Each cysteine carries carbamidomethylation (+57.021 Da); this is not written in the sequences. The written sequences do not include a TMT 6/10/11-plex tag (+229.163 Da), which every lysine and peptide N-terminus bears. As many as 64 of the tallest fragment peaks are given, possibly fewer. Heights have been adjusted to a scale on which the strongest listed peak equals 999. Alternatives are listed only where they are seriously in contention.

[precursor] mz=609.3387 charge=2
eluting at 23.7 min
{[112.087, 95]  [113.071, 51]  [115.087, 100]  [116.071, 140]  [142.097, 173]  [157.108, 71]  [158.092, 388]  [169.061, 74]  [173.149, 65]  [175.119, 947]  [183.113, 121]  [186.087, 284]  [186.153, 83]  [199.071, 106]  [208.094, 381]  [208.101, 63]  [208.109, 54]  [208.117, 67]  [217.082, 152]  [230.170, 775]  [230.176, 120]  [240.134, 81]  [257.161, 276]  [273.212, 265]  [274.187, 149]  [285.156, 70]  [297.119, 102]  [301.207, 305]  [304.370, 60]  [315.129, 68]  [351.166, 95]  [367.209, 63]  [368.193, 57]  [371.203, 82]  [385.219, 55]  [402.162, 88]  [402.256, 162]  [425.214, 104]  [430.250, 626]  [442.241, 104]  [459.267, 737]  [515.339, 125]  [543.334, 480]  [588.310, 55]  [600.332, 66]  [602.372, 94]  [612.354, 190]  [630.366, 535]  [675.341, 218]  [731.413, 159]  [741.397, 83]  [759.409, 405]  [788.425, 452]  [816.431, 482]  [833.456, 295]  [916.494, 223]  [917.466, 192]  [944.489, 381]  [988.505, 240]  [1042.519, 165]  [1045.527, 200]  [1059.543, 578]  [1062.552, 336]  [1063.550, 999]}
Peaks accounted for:
y1+ +R 175.119
y2+ +V 274.187
y4+ +GQ 459.267
y5+ +E 588.310
y6+ +S 675.341
y7+ +L 788.425
y8+ +E 917.466
b1+ +A 301.207
b2+ +E 430.250
b3+ +L 543.334
b4+ +S 630.366
b5+ +E 759.409
b6+ +G 816.431
b7+ +Q 944.489
y1-H2O+ 157.108
y1-NH3+ 158.092
y2-NH3+ 257.161
y3-NH3+ 385.219
y4-NH3+ 442.241
b4-H2O+ 612.354
b5-H2O+ 741.397
a1+ 273.212
a2+ 402.256
a3+ 515.339
a4+ 602.372
a5+ 731.413
a7+ 916.494
p-H2O++ 600.332
int GQ 186.087
int SE-H2O 199.071
int SE 217.082
int GQV 285.156
int EGQ-H2O 297.119
int EGQ 315.129
int SEGQ 402.162
imm. R-NH3 112.087
cleaved tag 230.170
Putative IDs:
* AELSEGQVR | 0.99
Modifications: only the fixed ones; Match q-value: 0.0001; Stretches of unproven order: none

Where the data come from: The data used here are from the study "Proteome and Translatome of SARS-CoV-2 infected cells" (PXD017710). The origin of the sample is Homo sapiens. Conditions of this sample: run type: fraction series; material: cells; fraction: 1. Protease used: trypsin. Spectra from Q Exactive HF, fragmentation method HCD.